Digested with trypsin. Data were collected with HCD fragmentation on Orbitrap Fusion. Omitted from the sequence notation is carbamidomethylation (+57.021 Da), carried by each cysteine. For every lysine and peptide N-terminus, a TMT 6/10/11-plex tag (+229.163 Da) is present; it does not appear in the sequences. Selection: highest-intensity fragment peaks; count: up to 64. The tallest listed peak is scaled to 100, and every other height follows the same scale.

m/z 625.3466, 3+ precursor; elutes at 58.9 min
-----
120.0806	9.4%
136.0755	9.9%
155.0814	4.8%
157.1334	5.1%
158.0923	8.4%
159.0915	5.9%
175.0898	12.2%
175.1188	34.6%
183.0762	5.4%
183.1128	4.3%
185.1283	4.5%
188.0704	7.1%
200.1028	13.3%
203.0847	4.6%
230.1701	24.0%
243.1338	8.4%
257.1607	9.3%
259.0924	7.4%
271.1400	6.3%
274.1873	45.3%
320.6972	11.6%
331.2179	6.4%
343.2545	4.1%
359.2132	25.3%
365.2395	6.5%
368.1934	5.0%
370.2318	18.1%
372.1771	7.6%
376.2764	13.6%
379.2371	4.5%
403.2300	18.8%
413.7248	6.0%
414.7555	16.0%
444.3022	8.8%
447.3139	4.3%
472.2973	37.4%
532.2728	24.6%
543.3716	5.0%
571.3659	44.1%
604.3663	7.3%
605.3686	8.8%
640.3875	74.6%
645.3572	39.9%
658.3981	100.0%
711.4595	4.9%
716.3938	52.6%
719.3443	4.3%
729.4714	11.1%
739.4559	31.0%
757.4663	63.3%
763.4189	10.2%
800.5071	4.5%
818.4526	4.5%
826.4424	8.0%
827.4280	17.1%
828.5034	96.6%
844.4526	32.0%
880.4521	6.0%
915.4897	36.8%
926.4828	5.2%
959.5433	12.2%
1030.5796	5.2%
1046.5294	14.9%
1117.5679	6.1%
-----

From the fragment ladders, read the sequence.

The 3+ precursor at m/z 625.3466 corresponds to a neutral mass of 1873.018 Da.

We read the y series from the C-terminus, starting from water plus a proton (19.018):
y1 175.1188: +156.1010 = R
y2 274.1873: +99.0685 = V
y3 403.2300: +129.0427 = E
y4 532.2728: +129.0428 = E
y5 645.3572: +113.0844 = L/I
y6 716.3938: +71.0366 = A
y7 844.4526: +128.0588 = Q
y8 915.4897: +71.0371 = A
y9 1046.5294: +131.0397 = M
y10 1117.5679: +71.0385 = A
Interval from the last y ion to the full peptide (MH+): 756.46 = an unread stretch

Series: b; read from: N-terminus; start: a proton (1.007):
b1 359.2132: +358.2059 = E with the terminal +229.16
b2 472.2973: +113.0841 = L/I
b3 571.3659: +99.0686 = V
b4 658.3981: +87.0322 = S
b5 757.4663: +99.0682 = V
b6 828.5034: +71.0371 = A
b7 959.5433: +131.0399 = M
b8 1030.5796: +71.0363 = A

For the matched peptide, EIVSVAMAQALEEVR, the calculated mass is 1873.018 Da. The steps do not tell L from I, so the letters chosen there are not shown by the ladders.

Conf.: 99%
Assignments: 157.1334 internal AL-CO, 158.0923 y(1)-NH3, 175.0898 internal AM-CO, 175.1188 y(1), 185.1283 internal AL, 200.1028 internal AQ, 203.0847 internal AM, 230.1701 tag ion, 243.1338 internal LE, 257.1607 y(2)-NH3, 259.0924 internal EE, 271.1400 internal AQA, 274.1873 y(2), 331.2179 a(1), 359.2132 b(1), 372.1771 internal LEE, 403.2300 y(3), 413.7248 y(7)-H2O++, 444.3022 a(2), 472.2973 b(2), 532.2728 y(4), 543.3716 a(3), 571.3659 b(3), 640.3875 b(4)-H2O, 645.3572 y(5), 658.3981 b(4), 716.3938 y(6), 729.4714 a(5), 739.4559 b(5)-H2O, 757.4663 b(5), 800.5071 a(6), 826.4424 y(7)-H2O, 827.4280 y(7)-NH3, 828.5034 b(6), 844.4526 y(7), 915.4897 y(8), 959.5433 b(7), 1030.5796 b(8), 1046.5294 y(9), 1117.5679 y(10)